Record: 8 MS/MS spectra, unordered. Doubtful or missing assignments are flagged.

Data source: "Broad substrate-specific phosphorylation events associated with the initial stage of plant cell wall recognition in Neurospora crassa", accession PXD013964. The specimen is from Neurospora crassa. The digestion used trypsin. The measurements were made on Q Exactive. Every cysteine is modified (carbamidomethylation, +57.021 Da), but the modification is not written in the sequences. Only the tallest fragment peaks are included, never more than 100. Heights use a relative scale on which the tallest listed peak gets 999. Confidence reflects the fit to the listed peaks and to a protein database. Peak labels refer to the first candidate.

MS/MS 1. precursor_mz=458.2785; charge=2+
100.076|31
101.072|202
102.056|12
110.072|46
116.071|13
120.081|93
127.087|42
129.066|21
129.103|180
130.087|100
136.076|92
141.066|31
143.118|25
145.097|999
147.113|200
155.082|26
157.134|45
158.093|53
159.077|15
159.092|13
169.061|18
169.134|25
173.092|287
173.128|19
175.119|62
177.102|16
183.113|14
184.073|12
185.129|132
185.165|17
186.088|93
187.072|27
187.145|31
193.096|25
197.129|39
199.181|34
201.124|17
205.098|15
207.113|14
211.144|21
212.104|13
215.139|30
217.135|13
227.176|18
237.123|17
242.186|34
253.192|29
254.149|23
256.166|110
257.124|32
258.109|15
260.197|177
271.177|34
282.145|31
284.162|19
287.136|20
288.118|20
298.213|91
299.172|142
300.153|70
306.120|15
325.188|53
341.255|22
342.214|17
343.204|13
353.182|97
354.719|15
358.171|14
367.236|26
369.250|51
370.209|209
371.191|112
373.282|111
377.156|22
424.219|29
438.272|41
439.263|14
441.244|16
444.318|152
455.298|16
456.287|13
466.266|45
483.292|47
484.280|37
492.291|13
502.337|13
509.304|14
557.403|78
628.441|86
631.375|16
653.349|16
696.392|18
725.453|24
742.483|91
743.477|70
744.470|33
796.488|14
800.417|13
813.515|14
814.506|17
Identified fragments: 147.113 (y1 +K) | 260.197 (y2 +L) | 373.282 (y3 +L) | 444.318 (y4 +A) | 557.403 (y5 +L) | 628.441 (y6 +A) | 814.506 (y8 +AN[Deamidated]) | 173.092 (b2 +TA) | 288.118 (b3 +N[Deamidated]) | 129.103 (y1-H2O) | 130.087 (y1-NH3) | 242.186 (y2-H2O) | 155.082 (b2-H2O) | 145.097 (a2) | 157.134 (internal AL-CO) | 159.077 (internal AN[Deamidated]-CO) | 185.129 (internal AL) | 187.072 (internal AN[Deamidated]) | 199.181 (internal LL-CO) | 227.176 (internal LL) | 256.166 (internal ALA) | 258.109 (internal AN[Deamidated]A) | 298.213 (internal LAL) | 369.250 (internal ALAL) | 371.191 (internal AN[Deamidated]AL)
Assignment: TAN[Deamidated]ALALLK, 90%; TANALALLK picked at isotope +1, 10%
Either deamidation, or the instrument picked a heavier isotope.

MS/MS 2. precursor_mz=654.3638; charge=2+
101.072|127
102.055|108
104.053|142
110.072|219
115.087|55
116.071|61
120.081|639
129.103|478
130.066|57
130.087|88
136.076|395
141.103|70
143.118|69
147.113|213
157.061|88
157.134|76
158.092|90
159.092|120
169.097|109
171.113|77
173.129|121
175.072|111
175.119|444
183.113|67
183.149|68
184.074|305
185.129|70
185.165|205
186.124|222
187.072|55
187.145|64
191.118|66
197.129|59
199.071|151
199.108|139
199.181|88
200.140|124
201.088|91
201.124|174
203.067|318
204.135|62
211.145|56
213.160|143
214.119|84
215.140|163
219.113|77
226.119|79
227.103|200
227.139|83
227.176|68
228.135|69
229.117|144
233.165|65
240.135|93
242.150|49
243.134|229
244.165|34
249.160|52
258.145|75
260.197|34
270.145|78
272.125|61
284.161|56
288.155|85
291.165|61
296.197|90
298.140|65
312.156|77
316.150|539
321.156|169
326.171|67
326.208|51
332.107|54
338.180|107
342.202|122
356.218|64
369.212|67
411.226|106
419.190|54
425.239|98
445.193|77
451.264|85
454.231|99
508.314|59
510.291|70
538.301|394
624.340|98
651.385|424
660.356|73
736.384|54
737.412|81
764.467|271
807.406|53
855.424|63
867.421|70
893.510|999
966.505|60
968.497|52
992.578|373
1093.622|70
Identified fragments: -
Assignment: unknown

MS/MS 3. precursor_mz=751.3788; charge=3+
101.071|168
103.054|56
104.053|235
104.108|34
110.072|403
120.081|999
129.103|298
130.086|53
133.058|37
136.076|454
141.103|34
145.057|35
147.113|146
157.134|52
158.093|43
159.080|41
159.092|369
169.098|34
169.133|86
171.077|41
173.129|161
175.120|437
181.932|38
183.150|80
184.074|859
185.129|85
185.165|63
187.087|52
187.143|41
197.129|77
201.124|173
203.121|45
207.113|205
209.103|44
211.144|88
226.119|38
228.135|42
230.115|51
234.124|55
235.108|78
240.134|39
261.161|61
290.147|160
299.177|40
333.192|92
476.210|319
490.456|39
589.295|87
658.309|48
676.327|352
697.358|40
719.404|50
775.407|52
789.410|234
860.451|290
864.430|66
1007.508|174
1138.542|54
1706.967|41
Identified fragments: 175.120 (y1 +R) | 290.147 (y2 +D) | 476.210 (y4 +GE) | 589.295 (y5 +L) | 676.327 (y6 +S) | 789.410 (y7 +L) | 860.451 (y8 +A) | 1007.508 (y9 +F) | 235.108 (b2 +AY) | 158.093 (y1-NH3) | 658.309 (y6-H2O) | 864.430 (b8-H2O) | 207.113 (a2) | 157.134 (internal IA-CO) | 173.129 (internal LS-CO) | 185.129 (internal IA) | 201.124 (internal LS) | 261.161 (internal FI) | 101.071 (Imm-Q) | 104.053 (Imm-M) | 120.081 (Imm-F) | 136.076 (Imm-Y)
Assignment: AYTSQFIAMVMFALSLGEDR picked at isotope +2, 90%

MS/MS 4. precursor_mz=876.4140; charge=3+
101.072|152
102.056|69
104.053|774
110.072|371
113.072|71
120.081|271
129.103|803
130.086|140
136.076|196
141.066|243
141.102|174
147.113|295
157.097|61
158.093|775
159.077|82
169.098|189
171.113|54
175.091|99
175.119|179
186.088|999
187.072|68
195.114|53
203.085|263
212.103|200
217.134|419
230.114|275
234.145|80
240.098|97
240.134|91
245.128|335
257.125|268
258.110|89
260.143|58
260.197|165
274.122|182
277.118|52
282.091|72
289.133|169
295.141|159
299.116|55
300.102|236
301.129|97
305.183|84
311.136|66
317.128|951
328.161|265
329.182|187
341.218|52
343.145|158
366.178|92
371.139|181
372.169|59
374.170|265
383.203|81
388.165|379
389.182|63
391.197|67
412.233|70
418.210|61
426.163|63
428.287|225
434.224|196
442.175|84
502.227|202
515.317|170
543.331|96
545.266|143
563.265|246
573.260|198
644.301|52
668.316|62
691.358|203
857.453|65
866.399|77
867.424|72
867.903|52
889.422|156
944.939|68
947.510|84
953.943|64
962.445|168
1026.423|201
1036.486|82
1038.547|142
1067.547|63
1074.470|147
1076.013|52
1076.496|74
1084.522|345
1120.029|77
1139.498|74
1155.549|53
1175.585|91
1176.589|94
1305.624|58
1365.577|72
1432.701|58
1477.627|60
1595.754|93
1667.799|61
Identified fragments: 147.113 (y1 +K) | 234.145 (y2 +S) | 305.183 (y3 +A) | 434.224 (y4 +E) | 563.265 (y5 +E) | 691.358 (y6 +K) | 1038.547 (y9 +YAL) | 1175.585 (y10 +H) | 1432.701 (y12 +QE) | 1595.754 (y13 +Y) | 962.445 (y16++ +EQA) | 1084.522 (y18++ +PF) | 1120.029 (y19++ +A) | 1155.549 (y20++ +A) | 186.088 (b2 +NA) | 317.128 (b3 +M) | 388.165 (b4 +A) | 129.103 (y1-H2O) | 130.086 (y1-NH3) | 545.266 (y5-H2O) | 889.422 (y15-NH3++) | 953.943 (y16-NH3++) | 1076.013 (y18-NH3++) | 299.116 (b3-H2O) | 300.102 (b3-NH3) | 371.139 (b4-NH3) | 442.175 (b5-NH3) | 158.093 (a2) | 289.133 (a3) | 141.066 (internal AS-H2O) | 141.102 (internal AP-CO) | 159.077 (internal AS) | 169.098 (internal AP) | 175.091 (internal AM-CO) | 203.085 (internal AM) | 217.134 (internal PF-CO) | 230.114 (internal EQ-CO) | 240.098 (internal EQ-H2O) | 240.134 (internal AAP) | 245.128 (internal PF) | 258.110 (internal EQ) | 274.122 (internal AMA) | 277.118 (internal FE) | 301.129 (internal HY) | 372.169 (internal HYA) | 374.170 (internal PFE) | 502.227 (internal PFEQ) | 101.072 (Imm-Q) | 102.056 (Imm-E) | 104.053 (Imm-M) | 110.072 (Imm-H) | 120.081 (Imm-F) | 136.076 (Imm-Y) | 1176.589 (y10 13C)
Assignment: NAMAAPFEQAYQEHYALKEEASK picked at isotope +1, 99%

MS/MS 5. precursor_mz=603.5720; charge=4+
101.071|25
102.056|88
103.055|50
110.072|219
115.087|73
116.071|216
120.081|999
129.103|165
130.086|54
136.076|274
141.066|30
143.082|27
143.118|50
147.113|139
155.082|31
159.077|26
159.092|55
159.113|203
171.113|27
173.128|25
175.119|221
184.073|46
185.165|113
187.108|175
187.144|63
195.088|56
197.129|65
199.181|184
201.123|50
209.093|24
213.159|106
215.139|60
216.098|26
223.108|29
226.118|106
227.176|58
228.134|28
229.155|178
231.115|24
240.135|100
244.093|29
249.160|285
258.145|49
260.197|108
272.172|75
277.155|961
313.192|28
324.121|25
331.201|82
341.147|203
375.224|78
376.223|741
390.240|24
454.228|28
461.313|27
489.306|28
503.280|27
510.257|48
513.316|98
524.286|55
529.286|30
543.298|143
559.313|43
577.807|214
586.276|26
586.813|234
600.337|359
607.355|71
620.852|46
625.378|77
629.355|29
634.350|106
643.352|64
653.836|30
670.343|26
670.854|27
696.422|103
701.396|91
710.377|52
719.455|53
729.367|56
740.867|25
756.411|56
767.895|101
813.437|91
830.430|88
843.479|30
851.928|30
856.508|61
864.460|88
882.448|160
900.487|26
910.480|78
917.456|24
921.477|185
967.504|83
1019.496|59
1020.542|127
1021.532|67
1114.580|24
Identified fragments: 147.113 (y1 +K) | 260.197 (y2 +L) | 375.224 (y3 +D) | 503.280 (y4 +Q) | 600.337 (y5 +P) | 729.367 (y6 +E) | 830.430 (y7 +T) | 756.411 (y19+++) | 143.082 (b2 +AA) | 719.455 (b7) | 856.508 (b8 +H) | 543.298 (b10++ +ND) | 586.813 (b11++ +S) | 643.352 (b12++ +L) | 129.103 (y1-H2O) | 130.086 (y1-NH3) | 653.836 (y11-H2O++) | 577.807 (b11-H2O++) | 634.350 (b12-H2O++) | 115.087 (a2) | 341.147 (internal PQD) | 454.228 (internal PQDL) | 101.071 (Imm-Q) | 102.056 (Imm-E) | 110.072 (Imm-H) | 120.081 (Imm-F)
Assignment: AALPRPLHNDSLFFTEPQDLK picked at isotope +2, 99%

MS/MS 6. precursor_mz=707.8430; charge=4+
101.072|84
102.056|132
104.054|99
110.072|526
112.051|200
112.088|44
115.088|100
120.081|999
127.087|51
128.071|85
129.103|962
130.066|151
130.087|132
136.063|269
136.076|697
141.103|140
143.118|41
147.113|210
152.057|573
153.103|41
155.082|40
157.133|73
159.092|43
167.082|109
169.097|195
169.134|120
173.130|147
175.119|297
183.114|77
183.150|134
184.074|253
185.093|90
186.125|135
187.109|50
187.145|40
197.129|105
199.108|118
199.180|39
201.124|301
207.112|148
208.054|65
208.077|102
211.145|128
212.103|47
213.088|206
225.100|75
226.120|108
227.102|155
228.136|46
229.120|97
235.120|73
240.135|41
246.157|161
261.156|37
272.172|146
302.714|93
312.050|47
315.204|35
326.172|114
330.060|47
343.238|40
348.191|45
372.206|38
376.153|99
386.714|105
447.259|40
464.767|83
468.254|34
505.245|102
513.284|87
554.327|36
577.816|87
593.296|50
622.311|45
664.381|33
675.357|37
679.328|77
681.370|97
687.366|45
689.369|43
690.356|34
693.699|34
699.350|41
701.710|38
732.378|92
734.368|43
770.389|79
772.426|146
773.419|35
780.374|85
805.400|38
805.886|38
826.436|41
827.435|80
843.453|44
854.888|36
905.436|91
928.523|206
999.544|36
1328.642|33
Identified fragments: 147.113 (y1 +K) | 261.156 (y2 +N) | 348.191 (y3 +S) | 447.259 (y4 +V) | 675.357 (y6 +EV) | 772.426 (y7 +P) | 386.714 (y7++) | 843.453 (y8 +A) | 468.254 (b4) | 129.103 (y1-H2O) | 130.087 (y1-NH3) | 826.436 (y8-NH3) | 120.081 (b2-NH3++) | 226.120 (b4-NH3++) | 699.350 (b12-H3PO4++) | 805.400 (b14-H3PO4++) | 326.172 (internal PEV) | 376.153 (internal PDY) | 102.056 (Imm-E) | 112.088 (Imm-R-NH3) | 136.076 (Imm-Y) | 159.092 (Imm-W) | 827.435 (y8-NH3 13C)
Assignment: RVPDKT[Phospho]WTLCGTPDYLAPEVVSNK picked at isotope +2, 25%; RVPDKTWT[Phospho]LCGTPDYLAPEVVSNK picked at isotope +2, 20%; RVPDKTWTLCGT[Phospho]PDYLAPEVVSNK picked at isotope +2, 20%; RVPDKTWTLCGTPDY[Phospho]LAPEVVSNK picked at isotope +2, 10%
Same sequence; the site is what is uncertain.

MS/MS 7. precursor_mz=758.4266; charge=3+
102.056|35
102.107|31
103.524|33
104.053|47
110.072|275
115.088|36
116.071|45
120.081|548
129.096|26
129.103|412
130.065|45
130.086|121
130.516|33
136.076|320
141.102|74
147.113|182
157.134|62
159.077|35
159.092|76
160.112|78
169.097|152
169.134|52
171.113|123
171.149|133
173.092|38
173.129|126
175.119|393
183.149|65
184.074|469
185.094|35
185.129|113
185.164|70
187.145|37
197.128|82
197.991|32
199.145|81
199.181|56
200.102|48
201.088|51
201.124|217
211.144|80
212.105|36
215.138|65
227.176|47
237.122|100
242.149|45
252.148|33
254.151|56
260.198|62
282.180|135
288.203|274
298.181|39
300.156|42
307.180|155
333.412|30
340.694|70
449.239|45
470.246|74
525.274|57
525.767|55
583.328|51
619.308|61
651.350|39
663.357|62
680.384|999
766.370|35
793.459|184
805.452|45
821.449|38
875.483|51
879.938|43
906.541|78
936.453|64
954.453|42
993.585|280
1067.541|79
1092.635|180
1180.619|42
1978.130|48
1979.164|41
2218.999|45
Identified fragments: 175.119 (y1 +R) | 470.246 (y4 +SAH) | 583.328 (y5 +L) | 680.384 (y6 +P) | 340.694 (y6++) | 793.459 (y7 +L) | 906.541 (y8 +L) | 993.585 (y9 +S) | 1092.635 (y10 +V) | 619.308 (b5) | 766.370 (b6 +F) | 954.453 (b8 +ST) | 1067.541 (b9 +L) | 1180.619 (b10 +I) | 663.357 (y6-NH3) | 936.453 (b8-H2O) | 525.274 (b9-H2O++) | 525.767 (b9-NH3++) | 159.077 (internal SA) | 173.129 (internal SL-CO) | 183.149 (internal LP-CO) | 187.145 (internal TL-CO) | 197.128 (internal TL-H2O) | 199.181 (internal LI-CO) | 201.124 (internal SL) | 211.144 (internal LP) | 215.138 (internal TL) | 227.176 (internal LI) | 449.239 (internal LFST) | 110.072 (Imm-H) | 120.081 (Imm-F)
Assignment: DFKDLFSTLIVSLLPLSAHR picked at isotope +1, 99%

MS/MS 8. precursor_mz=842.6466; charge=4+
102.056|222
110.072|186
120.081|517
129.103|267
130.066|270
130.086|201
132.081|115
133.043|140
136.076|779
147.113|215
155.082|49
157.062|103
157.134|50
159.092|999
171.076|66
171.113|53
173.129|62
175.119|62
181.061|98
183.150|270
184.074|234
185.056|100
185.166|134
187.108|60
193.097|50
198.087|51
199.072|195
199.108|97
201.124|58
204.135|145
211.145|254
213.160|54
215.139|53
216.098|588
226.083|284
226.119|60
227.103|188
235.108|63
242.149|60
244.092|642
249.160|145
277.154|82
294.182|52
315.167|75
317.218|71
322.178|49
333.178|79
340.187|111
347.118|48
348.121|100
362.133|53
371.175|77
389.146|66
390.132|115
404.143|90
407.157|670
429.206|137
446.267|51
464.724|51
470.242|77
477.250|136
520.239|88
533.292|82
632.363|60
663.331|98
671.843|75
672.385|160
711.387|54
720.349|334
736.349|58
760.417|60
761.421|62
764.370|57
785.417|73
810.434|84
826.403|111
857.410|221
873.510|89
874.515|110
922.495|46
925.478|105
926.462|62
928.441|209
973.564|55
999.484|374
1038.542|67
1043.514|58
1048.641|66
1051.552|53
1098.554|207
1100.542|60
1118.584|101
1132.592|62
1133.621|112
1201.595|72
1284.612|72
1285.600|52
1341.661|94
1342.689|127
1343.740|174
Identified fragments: 147.113 (y1 +K) | 317.218 (y3 +GI) | 477.250 (y4 +C) | 663.331 (y5 +W) | 720.349 (y6 +G) | 857.410 (y7 +H) | 429.206 (y7++) | 928.441 (y8 +A) | 464.724 (y8++) | 999.484 (y9 +A) | 1098.554 (y10 +V) | 1341.661 (y12 +GW) | 764.370 (y13++ +W) | 244.092 (b2 +NE) | 407.157 (b3 +Y) | 520.239 (b4 +L) | 129.103 (y1-H2O) | 130.086 (y1-NH3) | 226.083 (b2-H2O) | 389.146 (b3-H2O) | 390.132 (b3-NH3) | 216.098 (a2) | 171.113 (internal VA) | 185.166 (internal LV-CO) | 199.108 (internal PT) | 213.160 (internal LV) | 215.139 (internal TI) | 235.108 (internal FS) | 242.149 (internal VAA) | 249.160 (internal YL-CO) | 277.154 (internal YL) | 347.118 (internal CW) | 102.056 (Imm-E) | 110.072 (Imm-H) | 120.081 (Imm-F) | 133.043 (Imm-C(cam)) | 136.076 (Imm-Y) | 159.092 (Imm-W)
Assignment: NEYLVGDRPTIADFSCWGWVAAHGWCGIK picked at isotope +2, 98%